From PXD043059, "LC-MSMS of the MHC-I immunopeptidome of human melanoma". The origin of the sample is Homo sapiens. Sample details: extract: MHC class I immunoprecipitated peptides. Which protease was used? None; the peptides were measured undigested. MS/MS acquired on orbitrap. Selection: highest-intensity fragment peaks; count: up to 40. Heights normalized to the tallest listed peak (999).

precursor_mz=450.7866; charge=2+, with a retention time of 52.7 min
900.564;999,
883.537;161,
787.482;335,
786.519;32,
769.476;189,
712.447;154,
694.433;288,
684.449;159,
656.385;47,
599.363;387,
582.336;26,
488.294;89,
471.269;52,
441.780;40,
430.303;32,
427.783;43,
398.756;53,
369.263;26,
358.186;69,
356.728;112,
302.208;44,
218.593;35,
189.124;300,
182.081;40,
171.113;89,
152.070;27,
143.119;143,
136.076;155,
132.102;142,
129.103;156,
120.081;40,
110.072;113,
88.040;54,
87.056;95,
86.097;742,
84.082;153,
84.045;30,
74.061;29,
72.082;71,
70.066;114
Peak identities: y1 +L (132.102) | y2 +G (189.124) | y3 +L (302.208) | y4 +K (430.303) | y7 +SRI (786.519) | b3 +NSR (358.186) | b4 +I (471.269) | b5 +K (599.363) | b6 +L (712.447) | b6²⁺ (356.728) | b7 +G (769.476) | y2-H2O (171.113) | b5-NH3 (582.336) | b6-H2O (694.433) | a1 (87.056) | a6 (684.449) | precursor-H2O²⁺ (441.780) | precursor (900.564) | imm. K-NH3 (84.082) | imm. L/I (86.097)
Suggested sequence: NSRIKLGL
How sure: tentative
Close rivals: NSRIKLGI - tentative
I/L variants: identical fragment masses.
Measured neutral mass: 899.559 Da